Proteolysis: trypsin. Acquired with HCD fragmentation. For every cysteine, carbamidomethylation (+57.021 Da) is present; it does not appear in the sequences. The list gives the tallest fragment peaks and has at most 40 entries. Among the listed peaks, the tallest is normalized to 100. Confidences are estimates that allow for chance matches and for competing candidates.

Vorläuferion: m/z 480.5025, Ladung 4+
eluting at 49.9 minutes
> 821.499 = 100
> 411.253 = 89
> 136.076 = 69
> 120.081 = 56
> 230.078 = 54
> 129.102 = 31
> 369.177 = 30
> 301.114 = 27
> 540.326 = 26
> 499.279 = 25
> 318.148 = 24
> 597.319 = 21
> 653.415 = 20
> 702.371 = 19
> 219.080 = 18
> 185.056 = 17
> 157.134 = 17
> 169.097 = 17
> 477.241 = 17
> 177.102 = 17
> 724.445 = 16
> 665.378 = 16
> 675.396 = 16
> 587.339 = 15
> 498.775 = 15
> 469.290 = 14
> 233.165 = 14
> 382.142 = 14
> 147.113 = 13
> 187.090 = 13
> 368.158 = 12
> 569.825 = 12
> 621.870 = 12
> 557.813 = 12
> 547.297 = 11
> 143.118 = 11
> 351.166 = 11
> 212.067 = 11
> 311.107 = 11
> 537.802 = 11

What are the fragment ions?
mz,ion
147.113,y1 +K
469.290,y4 +GHK
540.326,y5 +A
653.415,y6 +L
724.445,y7 +A
821.499,y8 +P
411.253,y8(2+)
569.825,y11(2+) +M[+15.9949]AV
230.078,b2 +DN
301.114,b3 +A
129.102,y1-18
212.067,b2-18
169.097,int. PA
219.080,int. M[+15.9949]A
311.107,int. YM[+15.9949]
318.148,int. M[+15.9949]AV
368.158,int. GFY
382.142,int. YM[+15.9949]A
547.297,int. PALAGH
120.081,imm. F
136.076,imm. Y

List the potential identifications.
DNAIGFYM[+15.9949]AVPALAGHKK (prob. 99%)